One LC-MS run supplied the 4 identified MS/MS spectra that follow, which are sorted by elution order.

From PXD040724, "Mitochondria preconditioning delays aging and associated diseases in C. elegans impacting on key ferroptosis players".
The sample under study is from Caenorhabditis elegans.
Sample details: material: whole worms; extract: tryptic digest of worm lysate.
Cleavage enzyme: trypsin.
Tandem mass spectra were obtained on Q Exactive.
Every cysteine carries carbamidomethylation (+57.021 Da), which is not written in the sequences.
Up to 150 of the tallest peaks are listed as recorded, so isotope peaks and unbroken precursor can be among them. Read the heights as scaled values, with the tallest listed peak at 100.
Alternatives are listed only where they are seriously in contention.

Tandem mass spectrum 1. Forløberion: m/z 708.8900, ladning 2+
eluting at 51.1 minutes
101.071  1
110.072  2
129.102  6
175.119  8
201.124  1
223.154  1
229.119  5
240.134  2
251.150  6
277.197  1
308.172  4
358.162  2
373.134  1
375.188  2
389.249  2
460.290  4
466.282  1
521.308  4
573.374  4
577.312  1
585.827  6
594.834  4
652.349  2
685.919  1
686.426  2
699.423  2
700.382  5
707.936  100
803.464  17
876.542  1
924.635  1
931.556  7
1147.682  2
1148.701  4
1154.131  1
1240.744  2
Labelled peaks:
* 101.07 = immonium Q
* 175.12 = y1
* 201.12 = a2
* 229.12 = b2
* 358.16 = b3
* 373.13 = DEQ internal
* 389.25 = y3
* 460.29 = y4
* 466.28 = y8(2+)
* 521.31 = y9-18(2+)
* 573.37 = y5
* 585.83 = y10-18(2+)
* 594.83 = y10(2+)
* 652.35 = y11(2+)
* 700.38 = p-17(2+)
* 803.46 = y7
* 931.56 = y8
ID: LDEQKTELATLR
Est. probability: 99%
Chemical formula: C60H105N17O22
Calculated mass: 1415.7620 Da
Protein: Large ribosomal subunit protein uL29 (rpl-35, P34662)
Observed mass: 1415.765 Da

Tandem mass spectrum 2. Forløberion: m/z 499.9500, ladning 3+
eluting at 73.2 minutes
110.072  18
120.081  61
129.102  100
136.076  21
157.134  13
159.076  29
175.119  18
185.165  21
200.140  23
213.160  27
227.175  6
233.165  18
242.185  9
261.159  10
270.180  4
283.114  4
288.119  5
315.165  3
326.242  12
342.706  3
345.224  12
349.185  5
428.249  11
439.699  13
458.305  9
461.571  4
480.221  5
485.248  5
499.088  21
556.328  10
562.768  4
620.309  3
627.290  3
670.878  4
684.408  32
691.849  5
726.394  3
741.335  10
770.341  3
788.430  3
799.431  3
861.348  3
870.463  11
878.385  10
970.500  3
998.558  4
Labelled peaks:
* 159.08 = b2
* 175.12 = y1
* 288.12 = b3
* 315.17 = KAD internal
* 342.71 = y6(2+)
* 345.22 = y3
* 428.25 = LKAD internal
* 458.31 = y4
* 556.33 = y10(2+)
* 684.41 = y6
* 799.43 = y7
* 870.46 = y8
* 998.56 = y9
ID: SAEVLKADPELIGR
Est. probability: 99%
Chemical formula: C65H112N18O22
Calculated mass: 1496.8199 Da
Protein: 26S proteasome non-ATPase regulatory subunit 5 (CELE_F35G12.12, Q20058)
Observed mass: 1496.828 Da
Probable co-eluting peptide: MKLFVHNFMSSR (3+, m/z 499.59): y3 349.19, y4 480.22, y5 627.29, y6 741.34

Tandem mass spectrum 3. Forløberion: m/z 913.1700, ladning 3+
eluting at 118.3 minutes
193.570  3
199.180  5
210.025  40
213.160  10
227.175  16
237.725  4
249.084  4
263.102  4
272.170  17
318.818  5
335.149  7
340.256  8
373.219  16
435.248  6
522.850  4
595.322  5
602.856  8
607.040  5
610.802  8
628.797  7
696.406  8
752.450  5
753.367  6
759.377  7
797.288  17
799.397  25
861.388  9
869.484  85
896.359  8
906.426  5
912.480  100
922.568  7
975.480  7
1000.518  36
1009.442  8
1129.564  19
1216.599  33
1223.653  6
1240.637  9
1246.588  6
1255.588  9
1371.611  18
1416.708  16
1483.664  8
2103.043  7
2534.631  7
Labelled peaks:
* 213.16 = b2
* 272.17 = y2
* 373.22 = y3
* 435.25 = y8(2+)
* 602.86 = b12-18(2+)
* 696.41 = b14-17(2+)
* 752.45 = b15-18(2+)
* 869.48 = y8
* 922.57 = b9
* 1000.52 = y9
* 1129.56 = y10
* 1216.60 = y11
* 1416.71 = y13
ID: VISNLKPGIAQTVSLSEMPAQSLTPR
Est. probability: 90%
Chemical formula: C119H205N33O38S
Calculated mass: 2736.4844 Da
Protein: TEP1-F (tep-1, Q7YTU0)
Observed mass: 2736.488 Da

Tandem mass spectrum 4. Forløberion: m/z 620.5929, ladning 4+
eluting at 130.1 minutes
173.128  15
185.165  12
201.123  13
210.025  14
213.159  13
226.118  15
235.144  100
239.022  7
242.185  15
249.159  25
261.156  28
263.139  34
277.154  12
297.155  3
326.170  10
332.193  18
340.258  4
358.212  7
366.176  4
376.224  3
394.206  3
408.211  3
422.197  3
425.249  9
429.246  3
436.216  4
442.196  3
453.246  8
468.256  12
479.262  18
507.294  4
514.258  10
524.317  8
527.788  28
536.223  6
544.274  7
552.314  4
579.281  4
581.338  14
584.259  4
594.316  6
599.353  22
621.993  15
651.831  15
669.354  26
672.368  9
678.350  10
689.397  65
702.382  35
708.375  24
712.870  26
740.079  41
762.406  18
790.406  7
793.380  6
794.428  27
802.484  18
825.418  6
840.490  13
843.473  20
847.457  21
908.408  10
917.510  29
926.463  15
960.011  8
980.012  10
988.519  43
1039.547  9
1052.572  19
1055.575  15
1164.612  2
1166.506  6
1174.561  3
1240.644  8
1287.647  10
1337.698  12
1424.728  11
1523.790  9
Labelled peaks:
* 185.17 = IV-28 internal
* 213.16 = IV internal
* 226.12 = PQ internal
* 235.14 = a2
* 242.19 = IK internal
* 249.16 = YI-28 internal
* 261.16 = y2
* 263.14 = b2
* 277.15 = YI internal
* 326.17 = DIP internal
* 332.19 = y3
* 358.21 = b3-18
* 366.18 = HDI internal
* 376.22 = b3
* 429.25 = PLFA internal
* 479.26 = y4
* 527.79 = y9(2+)
* 536.22 = PWHD internal
* 669.35 = y11(2+)
* 672.37 = y6-17
* 689.40 = y6
* 712.87 = y12(2+)
* 762.41 = y13(2+)
* 802.48 = y7
* 843.47 = b8
* 847.46 = y15(2+)
* 917.51 = y8
* 960.01 = y17(2+)
* 980.01 = y18-17(2+)
* 988.52 = y18(2+)
* 1052.57 = y19(2+)
* 1240.64 = y10
* 1337.70 = y11
* 1424.73 = y12
* 1523.79 = y13
ID: VYIKGPQGIVSPWHDIPLFANK
Est. probability: 99%
Chemical formula: C119H179N29O29
Calculated mass: 2478.3424 Da
Protein: Inorganic pyrophosphatase 1 (pyp-1, Q18680)
Observed mass: 2478.342 Da